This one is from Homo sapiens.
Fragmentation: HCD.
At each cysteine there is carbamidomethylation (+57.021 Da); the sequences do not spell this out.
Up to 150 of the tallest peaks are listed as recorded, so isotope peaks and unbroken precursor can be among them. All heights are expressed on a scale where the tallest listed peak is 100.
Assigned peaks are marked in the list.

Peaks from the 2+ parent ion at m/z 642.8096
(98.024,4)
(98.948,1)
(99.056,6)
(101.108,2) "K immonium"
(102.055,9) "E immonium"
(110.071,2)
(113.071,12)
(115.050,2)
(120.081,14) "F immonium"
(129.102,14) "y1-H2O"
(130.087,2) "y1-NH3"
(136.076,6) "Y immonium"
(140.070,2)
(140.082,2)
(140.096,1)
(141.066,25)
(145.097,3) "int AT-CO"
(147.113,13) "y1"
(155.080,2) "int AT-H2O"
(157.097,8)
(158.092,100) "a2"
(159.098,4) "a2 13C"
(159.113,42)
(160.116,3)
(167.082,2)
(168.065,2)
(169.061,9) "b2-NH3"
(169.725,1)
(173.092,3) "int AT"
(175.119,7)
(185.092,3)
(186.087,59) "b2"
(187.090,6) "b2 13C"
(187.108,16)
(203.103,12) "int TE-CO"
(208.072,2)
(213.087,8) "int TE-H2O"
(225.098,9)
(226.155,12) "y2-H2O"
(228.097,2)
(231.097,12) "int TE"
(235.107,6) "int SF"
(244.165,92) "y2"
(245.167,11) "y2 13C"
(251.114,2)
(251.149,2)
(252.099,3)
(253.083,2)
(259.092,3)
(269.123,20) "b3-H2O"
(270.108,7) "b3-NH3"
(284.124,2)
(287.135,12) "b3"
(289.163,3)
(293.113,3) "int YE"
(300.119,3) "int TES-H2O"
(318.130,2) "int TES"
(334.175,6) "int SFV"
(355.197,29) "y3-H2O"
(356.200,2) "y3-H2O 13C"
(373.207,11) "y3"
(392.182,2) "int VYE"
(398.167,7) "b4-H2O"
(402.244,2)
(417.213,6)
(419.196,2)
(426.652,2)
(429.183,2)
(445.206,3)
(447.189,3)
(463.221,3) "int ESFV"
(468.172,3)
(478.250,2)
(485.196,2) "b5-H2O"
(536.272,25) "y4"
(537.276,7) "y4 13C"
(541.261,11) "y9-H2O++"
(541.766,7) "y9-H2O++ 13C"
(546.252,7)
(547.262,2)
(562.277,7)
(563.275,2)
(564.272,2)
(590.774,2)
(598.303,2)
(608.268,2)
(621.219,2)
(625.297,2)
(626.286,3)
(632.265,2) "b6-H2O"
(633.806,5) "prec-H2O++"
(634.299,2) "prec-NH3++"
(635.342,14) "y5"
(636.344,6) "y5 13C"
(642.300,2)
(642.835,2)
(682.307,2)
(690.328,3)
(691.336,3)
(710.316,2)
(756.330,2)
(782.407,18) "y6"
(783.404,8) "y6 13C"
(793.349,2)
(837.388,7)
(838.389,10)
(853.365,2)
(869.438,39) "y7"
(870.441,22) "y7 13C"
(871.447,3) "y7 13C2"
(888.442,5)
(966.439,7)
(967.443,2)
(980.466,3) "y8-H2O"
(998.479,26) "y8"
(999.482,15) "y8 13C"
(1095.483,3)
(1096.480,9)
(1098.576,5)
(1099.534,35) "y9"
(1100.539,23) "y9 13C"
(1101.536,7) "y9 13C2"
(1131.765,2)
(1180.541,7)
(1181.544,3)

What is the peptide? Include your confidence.
NATESFVYEPK
Est. probability: 99%
Probably mixed in: SVEEFQCLNR, charge 2, m/z 641.30; its peaks: y1 175.119, b2 187.108, y2 289.163, y3 402.244, y4 562.277, y7 966.439, y8 1095.483